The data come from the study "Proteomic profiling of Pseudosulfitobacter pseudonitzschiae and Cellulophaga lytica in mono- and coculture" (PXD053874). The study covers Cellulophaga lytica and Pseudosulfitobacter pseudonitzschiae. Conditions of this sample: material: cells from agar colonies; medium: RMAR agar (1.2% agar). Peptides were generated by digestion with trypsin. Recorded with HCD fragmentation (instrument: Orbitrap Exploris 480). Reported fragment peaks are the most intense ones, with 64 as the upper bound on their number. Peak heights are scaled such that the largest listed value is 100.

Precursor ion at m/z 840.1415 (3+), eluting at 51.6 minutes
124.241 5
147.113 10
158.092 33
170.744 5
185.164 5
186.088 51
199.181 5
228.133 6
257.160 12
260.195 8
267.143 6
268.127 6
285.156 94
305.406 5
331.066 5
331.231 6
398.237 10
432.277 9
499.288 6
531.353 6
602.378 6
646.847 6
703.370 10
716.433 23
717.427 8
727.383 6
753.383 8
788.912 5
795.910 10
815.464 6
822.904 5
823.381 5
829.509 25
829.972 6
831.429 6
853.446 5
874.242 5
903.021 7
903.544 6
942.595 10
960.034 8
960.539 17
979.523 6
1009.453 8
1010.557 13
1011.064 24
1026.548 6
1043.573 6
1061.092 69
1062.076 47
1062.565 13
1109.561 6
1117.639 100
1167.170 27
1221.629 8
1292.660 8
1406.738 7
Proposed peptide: NAVITTNFRPYEVAILNAVTAIK
ID confidence: almost certain, 99%
Modified residues: none
Chemical formula: C115H188N30O33
Calculated mass: 2517.3955 Da
Matched intensity: 71%
Bond coverage: 16 of 22
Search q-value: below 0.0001
Protein match: Phosphoadenosine phosphosulfate reductase (Celly_1969, F0RD90)
Measured neutral mass: 2517.403 Da
Fragment ions:
147.113 → y1 +K
260.195 → y2 +I
331.231 → y3 +A
432.277 → y4 +T
531.353 → y5 +V
602.378 → y6 +A
716.433 → y7 +N
829.509 → y8 +L
942.595 → y9 +I
903.021 → y16^2+
960.034 → y17^2+ +N
1010.557 → y18^2+ +T
1061.092 → y19^2+ +T
1117.639 → y20^2+ +I
1167.170 → y21^2+ +V
186.088 → b2 +NA
285.156 → b3 +V
398.237 → b4 +I
499.288 → b5 +T
753.383 → b13^2+
788.912 → b14^2+ +A
267.143 → b3-H2O
268.127 → b3-NH3
158.092 → a2
257.160 → a3
228.133 → internal-LN
1011.064 → y18^2+ iso1